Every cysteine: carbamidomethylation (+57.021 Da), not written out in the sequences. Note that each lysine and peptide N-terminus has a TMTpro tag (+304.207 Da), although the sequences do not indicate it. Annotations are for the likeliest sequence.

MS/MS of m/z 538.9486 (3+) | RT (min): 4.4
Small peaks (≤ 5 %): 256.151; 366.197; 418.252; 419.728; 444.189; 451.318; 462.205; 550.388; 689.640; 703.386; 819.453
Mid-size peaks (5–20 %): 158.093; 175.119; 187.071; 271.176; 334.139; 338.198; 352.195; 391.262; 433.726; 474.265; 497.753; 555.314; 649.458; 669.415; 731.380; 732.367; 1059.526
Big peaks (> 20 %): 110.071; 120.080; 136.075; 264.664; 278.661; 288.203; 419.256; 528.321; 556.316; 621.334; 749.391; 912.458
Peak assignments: y1+ (175.119), y2+ (288.203), y4+ (474.265), y5+ (621.334), y6+ (749.391), y7+ (912.458), y8+ (1059.526), b1+ (419.256), b2+ (556.316), b2++ (278.661), b3+ (703.386), b3++ (352.195), b4++ (433.726), b5++ (497.753), y1-NH3+ (158.093), y2-NH3+ (271.176), y6-H2O+ (731.380), y6-NH3+ (732.367), y6-H2O++ (366.197), a1+ (391.262), a2+ (528.321), int GE (187.071), int FGE (334.139), imm. H (110.071), imm. F (120.080), imm. Y (136.075)
Interpretation: NHFYQFGEIR (confidence 0.99)
Modifications: only the fixed ones
Molecular formula: C69[13C]7H108N18[15N]2O19
Theoretical neutral mass: 1613.8275 Da
Explained intensity: 87%
Protein match: Pre-mRNA-splicing factor RBM22 (RBM22, Q9NW64)
Location: 250-259
Residues the ladder does not order: G7-E8

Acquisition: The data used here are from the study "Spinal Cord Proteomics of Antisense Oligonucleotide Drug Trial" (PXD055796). The biological material was derived from Homo sapiens. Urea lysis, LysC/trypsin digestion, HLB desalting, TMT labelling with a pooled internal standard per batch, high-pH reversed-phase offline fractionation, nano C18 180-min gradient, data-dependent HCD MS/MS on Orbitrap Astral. Conditions of this sample: run type: fraction series; material: spinal cord tissue; extract: high-pH reversed-phase peptide fraction; fraction: 86. Digestion enzyme: trypsin. Mass spectrometer: Orbitrap Astral. Fragmentation method: HCD.